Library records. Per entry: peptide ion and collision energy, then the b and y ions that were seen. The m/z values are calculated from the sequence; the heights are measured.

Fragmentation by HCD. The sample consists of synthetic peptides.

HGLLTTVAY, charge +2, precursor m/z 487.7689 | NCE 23
182.081 95 y1
195.088 1 b2
253.118 86 y2
308.172 1 b3
312.179 3 b6 2+
352.187 3 y3
361.713 42 b7 2+
397.232 28 b8 2+
421.256 3 b4
453.234 1 y4
522.303 4 b5
554.282 1 y5
623.351 38 b6
722.420 100 b7
793.457 89 b8

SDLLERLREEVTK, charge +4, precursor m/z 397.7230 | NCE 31
147.113 20 y1
203.066 15 b2
248.160 8 y2
316.150 1 b3
344.205 2 y8 3+
347.229 2 y3
381.211 1 y6 2+
387.219 8 y9 3+
424.914 32 y10 3+
437.753 2 y7 2+
462.609 100 y11 3+
500.951 67 y12 3+
515.804 4 y8 2+
580.325 4 y9 2+
636.867 10 y10 2+

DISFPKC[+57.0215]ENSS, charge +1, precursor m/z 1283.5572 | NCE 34
229.118 20 b2
307.125 4 y3
316.150 24 b3
596.198 12 y5
724.293 7 y6
821.346 100 y7
848.397 5 b7
977.440 5 b8

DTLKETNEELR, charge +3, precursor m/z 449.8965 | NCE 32
175.119 59 y1
217.082 33 b2
288.203 100 y2
417.246 49 y3
458.261 5 b4
509.762 33 y8 2+
546.288 54 y4
566.304 15 y9 2+
587.304 11 b5
616.828 3 y10 2+
660.331 24 y5
688.351 10 b6
761.379 26 y6
802.394 4 b7
890.421 53 y7
1018.516 4 y8

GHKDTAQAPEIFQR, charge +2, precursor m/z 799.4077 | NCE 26
175.119 7 y1
195.088 52 b2
323.183 25 b3
438.210 21 b4
450.246 13 y3
539.257 7 b5
563.330 5 y4
610.294 24 b6
702.367 100 y12 2+
738.353 31 b7
770.897 4 y13 2+
789.425 74 y6
809.390 46 b8
860.462 46 y7
988.521 41 y8
1059.558 27 y9
1148.569 5 b11
1160.606 34 y10
1275.633 61 y11
1295.638 4 b12
1403.728 25 y12

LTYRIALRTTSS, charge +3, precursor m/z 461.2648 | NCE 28
106.050 7 y1
193.082 2 y2
215.139 5 b2
267.655 1 b4 2+
324.197 1 b5 2+
359.716 1 b6 2+
494.309 1 b8 2+
502.796 1 y9 2+
534.303 1 b4
544.832 1 b9 2+
551.278 2 y5
584.328 62 y10 2+
595.356 7 b10 2+
634.852 100 y11 2+
638.872 15 b11 2+
647.388 1 b5
664.362 4 y6
718.425 1 b6
735.400 2 y7
848.484 1 y8

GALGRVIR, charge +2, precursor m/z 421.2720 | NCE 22
129.066 13 b2
175.119 100 y1
242.150 12 b3
288.203 6 y2
357.243 8 y6 2+
387.271 12 y3
455.272 6 b5
554.341 10 b6
600.394 4 y5
667.425 85 b7

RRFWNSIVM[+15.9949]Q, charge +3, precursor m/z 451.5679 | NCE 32
147.076 36 y1
294.112 10 y2
380.704 4 b5 2+
424.220 53 b6 2+
480.762 89 b7 2+
530.296 100 b8 2+
603.814 14 b9 2+
960.516 5 b7

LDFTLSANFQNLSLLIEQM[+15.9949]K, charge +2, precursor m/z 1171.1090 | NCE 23
147.113 2 y1
294.148 16 y2
376.187 4 b3
422.207 21 y3
477.234 26 b4
551.249 100 y4
590.318 26 b5
664.333 49 y5
677.350 9 b6
748.388 12 b7
777.417 53 y6
862.430 15 b8
890.502 23 y7
932.995 10 y16 2+
977.534 56 y8
983.519 9 y17 2+
1009.499 16 b9
1057.054 9 y18 2+
1090.618 18 y9
1137.557 13 b10
1204.661 37 y10
1251.600 10 b11
1332.719 28 y11
1364.684 20 b12
1479.788 19 y12
1593.830 18 y13
1664.868 12 y14
1751.900 12 y15
1790.969 3 b16

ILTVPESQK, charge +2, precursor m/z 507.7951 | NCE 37
147.113 5 y1
227.175 21 b2
275.171 5 y2
294.653 6 y5 2+
328.223 6 b3
344.187 2 y6 2+
362.203 28 y3
427.292 1 b4
491.246 5 y4
588.299 100 y5
687.367 7 y6
788.415 15 y7
901.499 4 y8

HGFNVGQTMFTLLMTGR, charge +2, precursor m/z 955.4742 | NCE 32
175.119 11 y1
195.088 73 b2
232.140 9 y2
333.188 10 y3
342.156 27 b3
456.199 37 b4
464.229 19 y4
555.267 49 b5
577.313 17 y5
612.289 13 b6
690.397 8 y6
740.347 10 b7
791.444 15 y7
1069.553 21 y9
1170.601 46 y10
1298.660 17 y11
1355.681 100 y12
1454.749 26 y13
1568.792 32 y14
1715.861 32 y15
1772.882 36 y16